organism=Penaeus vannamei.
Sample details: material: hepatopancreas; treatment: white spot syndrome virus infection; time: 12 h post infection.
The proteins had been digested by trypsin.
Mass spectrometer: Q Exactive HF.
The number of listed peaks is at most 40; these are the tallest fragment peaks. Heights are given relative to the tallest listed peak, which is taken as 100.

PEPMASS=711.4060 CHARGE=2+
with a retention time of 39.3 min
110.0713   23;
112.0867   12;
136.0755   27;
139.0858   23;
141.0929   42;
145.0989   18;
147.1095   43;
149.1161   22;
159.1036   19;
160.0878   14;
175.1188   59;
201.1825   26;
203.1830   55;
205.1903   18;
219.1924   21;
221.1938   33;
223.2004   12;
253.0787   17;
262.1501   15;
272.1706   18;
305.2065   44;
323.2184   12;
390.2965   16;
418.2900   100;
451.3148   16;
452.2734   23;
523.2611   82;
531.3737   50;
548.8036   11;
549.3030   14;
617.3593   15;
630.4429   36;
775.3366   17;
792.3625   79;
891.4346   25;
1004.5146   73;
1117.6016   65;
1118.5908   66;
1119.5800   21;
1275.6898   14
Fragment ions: 175.1188 (y1 +R), 523.2611 (y4 +YAN), 792.3625 (y7 +PGD), 891.4346 (y8 +V), 1004.5146 (y9 +L), 418.2900 (b1 +(+304.21)-I), 531.3737 (b2 +L), 630.4429 (b3 +V), 775.3366 (y7-NH3), 390.2965 (a1), 112.0867 (Imm-R-NH3), 136.0755 (Imm-Y)
ID: (+304.21)-ILVPGDYANR
Assignment confidence: 0.99
Modified residues: an iTRAQ 8-plex tag on the N-terminus
Formula: C57[13C]7H104N17[15N]O18
Bond coverage: 5 of 9
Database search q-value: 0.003
Species: Penaeus vannamei
Cleavage: one end was not made by the enzyme
Residues the ladder does not order: P4-D6, Y7-N9